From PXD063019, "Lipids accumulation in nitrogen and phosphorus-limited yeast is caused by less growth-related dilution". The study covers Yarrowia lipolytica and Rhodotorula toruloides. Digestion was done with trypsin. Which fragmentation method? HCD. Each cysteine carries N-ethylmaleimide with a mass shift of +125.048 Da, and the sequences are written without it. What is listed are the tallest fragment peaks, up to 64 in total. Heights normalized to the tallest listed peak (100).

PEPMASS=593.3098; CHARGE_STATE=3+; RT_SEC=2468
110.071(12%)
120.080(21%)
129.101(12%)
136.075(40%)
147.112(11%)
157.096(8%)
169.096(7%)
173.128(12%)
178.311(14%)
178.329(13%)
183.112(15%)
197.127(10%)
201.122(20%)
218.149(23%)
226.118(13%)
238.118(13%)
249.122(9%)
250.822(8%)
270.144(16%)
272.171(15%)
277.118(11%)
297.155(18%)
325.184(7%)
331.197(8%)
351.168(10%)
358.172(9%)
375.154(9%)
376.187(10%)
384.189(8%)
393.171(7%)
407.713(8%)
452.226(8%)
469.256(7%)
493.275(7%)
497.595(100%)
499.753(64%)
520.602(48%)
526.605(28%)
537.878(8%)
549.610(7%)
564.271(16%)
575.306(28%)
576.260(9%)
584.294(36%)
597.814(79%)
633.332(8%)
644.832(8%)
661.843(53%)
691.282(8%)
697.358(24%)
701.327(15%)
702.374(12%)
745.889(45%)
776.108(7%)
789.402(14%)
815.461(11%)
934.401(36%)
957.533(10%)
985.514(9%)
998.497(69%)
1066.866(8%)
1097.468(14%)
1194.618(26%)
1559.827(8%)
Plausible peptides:
  LSSPAGAPVPSLHSSQSR (99%)
Modifications: none; Share of listed intensity explained: 57%; Bonds covered: 10 of 17; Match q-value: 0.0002; Species: Rhodotorula toruloides; Order not fixed by the main ion series: L1-S2, P8-V9, P10-S11, S14-R18
Explained peaks:
imm. H: 110.071
int. PA: 169.096
a2: 173.128
b2-18: 183.112
int. PV: 197.127
b2: 201.122
int. PAG: 226.118
b3-18: 270.144
int. PAGA: 297.155
int. GAPV: 325.184
y6^2+: 351.168
y7^2+: 407.713
int. PAGAPV: 493.275
y15^3+: 497.595
y9^2+: 499.753
y16^3+: 526.605
y5: 564.271
y11^2+: 597.814
y12^2+: 633.332
y13^2+: 661.843
y14^2+: 697.358
y6: 701.327
y15^2+: 745.889
y16^2+: 789.402
y9: 998.497
y11: 1194.618